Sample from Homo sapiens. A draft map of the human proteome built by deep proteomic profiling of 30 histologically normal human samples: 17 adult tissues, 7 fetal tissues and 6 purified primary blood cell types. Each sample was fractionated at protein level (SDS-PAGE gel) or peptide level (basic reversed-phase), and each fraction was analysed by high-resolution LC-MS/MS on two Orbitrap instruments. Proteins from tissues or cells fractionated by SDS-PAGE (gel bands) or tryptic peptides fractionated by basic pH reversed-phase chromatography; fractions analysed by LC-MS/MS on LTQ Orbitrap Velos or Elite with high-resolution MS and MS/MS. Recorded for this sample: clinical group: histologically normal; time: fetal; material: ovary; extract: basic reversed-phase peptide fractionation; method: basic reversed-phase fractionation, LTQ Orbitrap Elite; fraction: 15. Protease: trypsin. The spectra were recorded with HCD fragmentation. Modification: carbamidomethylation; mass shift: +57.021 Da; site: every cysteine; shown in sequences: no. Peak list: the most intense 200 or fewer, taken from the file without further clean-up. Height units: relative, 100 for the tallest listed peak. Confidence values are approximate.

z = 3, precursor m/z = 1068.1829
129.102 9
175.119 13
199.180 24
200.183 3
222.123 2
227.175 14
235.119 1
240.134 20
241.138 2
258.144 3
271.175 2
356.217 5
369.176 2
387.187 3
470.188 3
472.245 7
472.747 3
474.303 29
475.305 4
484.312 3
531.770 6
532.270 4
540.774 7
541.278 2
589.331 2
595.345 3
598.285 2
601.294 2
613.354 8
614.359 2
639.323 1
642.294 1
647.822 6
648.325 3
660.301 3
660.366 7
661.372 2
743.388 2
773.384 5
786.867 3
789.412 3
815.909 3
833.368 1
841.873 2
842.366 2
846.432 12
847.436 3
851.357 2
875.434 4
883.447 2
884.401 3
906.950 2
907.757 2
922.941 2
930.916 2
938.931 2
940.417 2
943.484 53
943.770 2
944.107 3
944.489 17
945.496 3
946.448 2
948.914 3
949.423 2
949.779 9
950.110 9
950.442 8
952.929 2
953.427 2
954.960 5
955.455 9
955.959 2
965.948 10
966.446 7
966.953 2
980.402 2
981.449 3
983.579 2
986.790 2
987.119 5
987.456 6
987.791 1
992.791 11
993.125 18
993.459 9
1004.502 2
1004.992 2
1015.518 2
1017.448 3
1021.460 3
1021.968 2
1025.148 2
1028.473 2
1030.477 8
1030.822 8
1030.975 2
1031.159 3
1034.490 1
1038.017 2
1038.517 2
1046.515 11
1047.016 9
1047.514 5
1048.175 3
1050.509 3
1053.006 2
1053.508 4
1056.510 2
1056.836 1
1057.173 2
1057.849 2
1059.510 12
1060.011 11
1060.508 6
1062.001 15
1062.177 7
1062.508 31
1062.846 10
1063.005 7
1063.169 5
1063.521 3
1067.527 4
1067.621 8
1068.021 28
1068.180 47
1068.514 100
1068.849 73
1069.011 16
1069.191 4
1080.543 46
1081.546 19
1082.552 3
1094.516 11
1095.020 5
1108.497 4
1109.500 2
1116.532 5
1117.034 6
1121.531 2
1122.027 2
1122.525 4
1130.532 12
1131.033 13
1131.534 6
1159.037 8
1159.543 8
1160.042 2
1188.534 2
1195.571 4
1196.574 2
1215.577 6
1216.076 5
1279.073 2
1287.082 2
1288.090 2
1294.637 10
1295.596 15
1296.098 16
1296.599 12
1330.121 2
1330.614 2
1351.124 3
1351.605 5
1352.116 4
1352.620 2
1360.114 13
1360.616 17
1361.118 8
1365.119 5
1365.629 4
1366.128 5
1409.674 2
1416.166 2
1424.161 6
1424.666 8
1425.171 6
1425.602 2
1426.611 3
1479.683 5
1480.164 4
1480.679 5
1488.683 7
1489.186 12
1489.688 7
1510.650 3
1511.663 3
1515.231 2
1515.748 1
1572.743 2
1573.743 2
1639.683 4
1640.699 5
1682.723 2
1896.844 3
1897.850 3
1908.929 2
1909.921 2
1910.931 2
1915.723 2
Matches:
1. LIEKECLEKESRDYDVDHPGEADSVLR | 99%
Monoisotopic mass: 3201.5248 Da | Mass error: +0.6 ppm | Explained intensity: 76% | Species: Homo sapiens | Residues the ladder does not order: S11-D13, S24-L26
Fragment assignments: 175.119: y1 | 199.180: a2 | 200.183: a2 iso1 | 227.175: b2 | 235.119: internal HP | 240.134: internal EK-H2O | 241.138: internal EK-H2O iso1 | 258.144: internal EK | 271.175: y2-NH3 | 356.217: b3 | 369.176: internal EKE-H2O | 387.187: internal EKE | 470.188: internal PGEAD | 472.245: y9²⁺ | 472.747: y9²⁺ iso1 | 474.303: y4 | 475.305: y4 iso1 | 484.312: b4 | 531.770: y10-H2O²⁺ | 532.270: y10-H2O²⁺ iso1 | 540.774: y10²⁺ | 541.278: y10²⁺ iso1 | 589.331: y5 | 595.345: b5-H2O | 598.285: y11²⁺ | 613.354: b5 | 614.359: b5 iso1 | 647.822: y12²⁺ | 648.325: y12²⁺ iso1 | 660.366: y6 | 661.372: y6 iso1 | 773.384: b6 | 786.867: y14²⁺ | 789.412: y7 | 815.909: b13²⁺ | 846.432: y8 | 847.436: y8 iso1 | 943.484: y9 | 944.489: y9 iso1 | 945.496: y9 iso2 | 946.448: b15-NH3²⁺ | 949.779: y24³⁺ | 950.110: y24³⁺ iso1 | 950.442: y24³⁺ iso2 | 954.960: b15²⁺ | 955.455: b15²⁺ iso1 | 955.959: b15²⁺ iso2 | 965.948: y17²⁺ | 966.446: y17²⁺ iso1 | 966.953: y17²⁺ iso2 | 992.791: y25³⁺ | 993.125: y25³⁺ iso1 | 993.459: y25³⁺ iso2 | 1015.518: b8 | 1021.460: y18-H2O²⁺ | 1021.968: y18-H2O²⁺ iso1 | 1030.477: y18²⁺ | 1030.975: y18²⁺ iso1 | 1062.001: b17²⁺ | 1062.177: precursor-H2O³⁺ | 1062.508: precursor-NH3³⁺ | 1062.846: precursor-NH3³⁺ iso1 | 1068.180: precursor³⁺ | 1068.514: precursor³⁺ iso1 | 1068.849: precursor³⁺ iso2 | 1069.191: precursor³⁺ iso3 | 1080.543: y10 | 1081.546: y10 iso1 | 1082.552: y10 iso2 | 1094.516: y19²⁺ | 1095.020: y19²⁺ iso1 | 1121.531: b18-H2O²⁺ | 1122.027: b18-H2O²⁺ iso1 | 1122.525: b18-H2O²⁺ iso2 | 1130.532: b18²⁺ | 1131.033: b18²⁺ iso1 | 1131.534: b18²⁺ iso2 | 1159.037: y20²⁺ | 1159.543: y20²⁺ iso1 | 1160.042: y20²⁺ iso2 | 1195.571: y11 | 1196.574: y11 iso1 | 1215.577: y21²⁺ | 1216.076: y21²⁺ iso1 | 1287.082: y22-NH3²⁺ | 1294.637: y12 | 1295.596: y22²⁺ | 1296.098: y22²⁺ iso1 | 1296.599: y22²⁺ iso2 | 1351.605: y23-NH3²⁺ | 1352.116: y23-NH3²⁺ iso1 | 1352.620: y23-NH3²⁺ iso2 | 1360.114: y23²⁺ | 1360.616: y23²⁺ iso1 | 1361.118: y23²⁺ iso2 | 1365.119: b23²⁺ | 1365.629: b23²⁺ iso1 | 1366.128: b23²⁺ iso2 | 1409.674: y13 | 1424.161: y24²⁺ | 1424.666: y24²⁺ iso1 | 1425.171: y24²⁺ iso2 | 1479.683: y25-H2O²⁺ | 1480.164: y25-NH3²⁺ | 1488.683: y25²⁺ | 1489.186: y25²⁺ iso1 | 1489.688: y25²⁺ iso2